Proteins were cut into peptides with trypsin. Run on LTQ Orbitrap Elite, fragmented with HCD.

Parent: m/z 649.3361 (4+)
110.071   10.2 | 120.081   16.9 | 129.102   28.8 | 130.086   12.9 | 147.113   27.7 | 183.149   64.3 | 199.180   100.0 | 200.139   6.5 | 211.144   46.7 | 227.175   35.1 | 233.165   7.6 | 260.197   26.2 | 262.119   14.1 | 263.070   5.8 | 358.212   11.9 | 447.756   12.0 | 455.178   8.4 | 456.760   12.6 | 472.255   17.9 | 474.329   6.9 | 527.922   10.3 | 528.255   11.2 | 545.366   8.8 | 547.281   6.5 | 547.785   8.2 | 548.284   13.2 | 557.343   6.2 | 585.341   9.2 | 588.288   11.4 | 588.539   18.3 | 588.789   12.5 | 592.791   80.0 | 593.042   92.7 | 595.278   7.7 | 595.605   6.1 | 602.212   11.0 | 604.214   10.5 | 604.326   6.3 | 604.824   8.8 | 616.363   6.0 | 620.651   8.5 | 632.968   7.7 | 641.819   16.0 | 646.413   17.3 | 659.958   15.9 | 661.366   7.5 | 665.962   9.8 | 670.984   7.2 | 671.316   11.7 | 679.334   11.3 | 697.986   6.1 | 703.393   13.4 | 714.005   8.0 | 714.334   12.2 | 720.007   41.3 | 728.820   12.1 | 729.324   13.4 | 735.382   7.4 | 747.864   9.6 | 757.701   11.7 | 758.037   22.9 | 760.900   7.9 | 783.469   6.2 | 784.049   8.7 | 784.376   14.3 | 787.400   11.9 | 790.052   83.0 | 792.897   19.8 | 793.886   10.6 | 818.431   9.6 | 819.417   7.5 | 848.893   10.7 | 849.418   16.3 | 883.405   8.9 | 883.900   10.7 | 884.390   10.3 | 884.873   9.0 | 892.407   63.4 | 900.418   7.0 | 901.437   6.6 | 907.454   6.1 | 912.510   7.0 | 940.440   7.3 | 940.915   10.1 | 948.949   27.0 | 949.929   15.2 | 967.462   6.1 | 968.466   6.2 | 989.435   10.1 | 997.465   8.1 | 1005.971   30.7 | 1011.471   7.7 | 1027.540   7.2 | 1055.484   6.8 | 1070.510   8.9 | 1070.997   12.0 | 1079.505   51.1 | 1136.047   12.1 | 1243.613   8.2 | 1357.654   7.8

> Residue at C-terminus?
Lysine, symbol K.

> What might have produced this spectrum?
IIPLFNISDSHNSEDEHTATLIK
Chance of being right: 0.99

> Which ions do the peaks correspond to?
H immonium 110.071
F immonium 120.081
y1-H2O 129.102
y1-NH3 130.086
y1 147.113
int. IP-CO 183.149
a2 199.180
int. IP 211.144
b2 227.175
y2 260.197
int. FN 262.119
int. PLF 358.212
y8-H2O++ 447.756
y8++ 456.760
int. PLFN 472.255
y4 474.329
y14+++ 527.922
y14+++ isotope 528.255
y5 545.366
int. PLFNI 585.341
y21++++ 592.791
y21++++ isotope 593.042
y16+++ 595.278
y17+++ 632.968
y6 646.413
y18+++ 670.984
y18+++ isotope 671.316
y12++ 679.334
y19+++ 720.007
y13++ 747.864
y20+++ 757.701
y20+++ isotope 758.037
y7 783.469
y21+++ 790.052
y15++ 848.893
y16-H2O++ 883.405
y16-NH3++ 883.900
y16++ 892.407
y8 912.510
y17-NH3++ 940.440
y17++ 948.949
y18-NH3++ 997.465
y18++ 1005.971
y9 1027.540
y19-H2O++ 1070.510
y19-NH3++ 1070.997
y19++ 1079.505
y20++ 1136.047
y11 1243.613
y12 1357.654